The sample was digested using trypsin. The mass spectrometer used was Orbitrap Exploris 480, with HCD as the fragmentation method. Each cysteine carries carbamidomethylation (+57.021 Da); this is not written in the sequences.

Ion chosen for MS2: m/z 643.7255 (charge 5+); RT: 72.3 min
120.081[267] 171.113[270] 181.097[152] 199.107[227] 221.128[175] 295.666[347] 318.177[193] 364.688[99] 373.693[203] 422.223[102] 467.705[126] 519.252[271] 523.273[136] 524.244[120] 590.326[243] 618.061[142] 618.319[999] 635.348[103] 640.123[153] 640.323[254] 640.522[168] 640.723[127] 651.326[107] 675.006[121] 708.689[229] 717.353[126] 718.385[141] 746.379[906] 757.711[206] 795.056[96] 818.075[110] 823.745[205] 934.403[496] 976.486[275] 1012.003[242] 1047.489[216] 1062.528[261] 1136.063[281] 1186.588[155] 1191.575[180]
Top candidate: SSRTSVQPTFTASQYRALSVLGCGHTSSTK - probable
Molecular formula: C135H220N42O47S | Bond coverage: 13 of 29 | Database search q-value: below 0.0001 | Observed mass: 3213.591 Da
Identified fragments:
120.081[267](immonium F) 171.113[270](int. LG) 181.097[152](int. PT-H2O) 199.107[227](int. PT) 221.128[175](unassigned) 295.666[347](unassigned) 318.177[193](unassigned) 364.688[99](b7-H2O(2+)) 373.693[203](b7(2+)) 422.223[102](y4) 467.705[126](y9(2+)) 519.252[271](b5) 523.273[136](y5) 524.244[120](y10(2+)) 590.326[243](a6) 618.061[142](unassigned) 618.319[999](b6) 635.348[103](unassigned) 640.123[153](parent-H2O(5+)) 640.323[254](parent-NH3(5+)) 640.522[168](parent-NH3(5+)+i) 640.723[127](parent-NH3(5+)+2i) 651.326[107](y18(3+)) 675.006[121](y19(3+)) 708.689[229](y20(3+)) 717.353[126](y7) 718.385[141](a7) 746.379[906](b7) 757.711[206](y21(3+)) 795.056[96](unassigned) 818.075[110](unassigned) 823.745[205](y23(3+)) 934.403[496](y9) 976.486[275](y18(2+)) 1012.003[242](y19(2+)) 1047.489[216](y10) 1062.528[261](y20(2+)) 1136.063[281](y21(2+)) 1186.588[155](y22(2+)) 1191.575[180](unassigned)